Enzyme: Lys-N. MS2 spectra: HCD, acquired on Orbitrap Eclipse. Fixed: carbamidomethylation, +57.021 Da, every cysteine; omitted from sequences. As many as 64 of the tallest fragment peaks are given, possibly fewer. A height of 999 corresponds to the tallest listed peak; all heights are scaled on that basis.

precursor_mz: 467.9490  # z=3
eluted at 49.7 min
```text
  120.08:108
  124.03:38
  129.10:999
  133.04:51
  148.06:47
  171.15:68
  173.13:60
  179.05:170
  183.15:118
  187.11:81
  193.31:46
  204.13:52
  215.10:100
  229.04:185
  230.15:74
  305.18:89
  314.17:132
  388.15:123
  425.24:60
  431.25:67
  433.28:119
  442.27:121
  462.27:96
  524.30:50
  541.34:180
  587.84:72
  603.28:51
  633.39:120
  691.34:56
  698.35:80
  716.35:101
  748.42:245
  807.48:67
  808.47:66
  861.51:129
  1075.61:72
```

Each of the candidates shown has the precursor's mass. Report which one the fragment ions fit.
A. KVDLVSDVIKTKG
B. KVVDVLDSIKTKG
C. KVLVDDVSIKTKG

Select B (KVVDVLDSIKTKG). Ion matches (b and y): 4 for A, 11 for B and 5 for C.

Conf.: 0.99
Ions assigned:
187.11 y(2)-17
204.13 y(2)
305.18 y(3)
314.17 internal VVD
425.24 b(4)-17
431.25 y(8)(2+)
433.28 y(4)
442.27 b(4)
462.27 precursor-17(3+)
524.30 b(5)-17
541.34 b(5)
587.84 y(11)(2+)
633.39 y(6)
748.42 y(7)
861.51 y(8)
1075.61 y(10)